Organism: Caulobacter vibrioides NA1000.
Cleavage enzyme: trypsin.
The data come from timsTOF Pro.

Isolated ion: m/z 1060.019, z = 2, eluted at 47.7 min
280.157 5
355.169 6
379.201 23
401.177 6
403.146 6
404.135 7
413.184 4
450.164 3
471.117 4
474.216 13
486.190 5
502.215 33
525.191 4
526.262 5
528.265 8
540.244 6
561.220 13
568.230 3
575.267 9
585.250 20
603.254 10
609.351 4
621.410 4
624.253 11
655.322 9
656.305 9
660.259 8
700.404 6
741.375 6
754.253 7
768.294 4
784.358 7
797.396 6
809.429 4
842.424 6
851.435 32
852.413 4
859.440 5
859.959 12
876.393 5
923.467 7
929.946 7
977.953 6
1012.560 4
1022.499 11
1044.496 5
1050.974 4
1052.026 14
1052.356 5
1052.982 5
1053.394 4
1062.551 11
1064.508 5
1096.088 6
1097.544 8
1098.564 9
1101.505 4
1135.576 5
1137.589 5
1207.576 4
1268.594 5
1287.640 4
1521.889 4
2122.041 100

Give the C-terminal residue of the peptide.
The residue is lysine (K).

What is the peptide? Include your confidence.
1. TGDEVTGPINLGNPVEFTMK [99%]

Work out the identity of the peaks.
y3: 379.201
b4: 403.146
a5: 474.216
b5: 502.215
y4: 526.262
a6: 575.267
b6-H2O: 585.250
b6: 603.254
y5: 655.322
y15^2: 809.429
y7: 851.435
b9-H2O: 852.413
y17^2: 923.467
y9: 1022.499
b11: 1097.544
y10: 1135.576
b13: 1268.594

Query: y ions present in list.
y3, y4, y5, y7, y9, y10, y15 and y17.

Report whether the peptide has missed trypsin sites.
None were missed.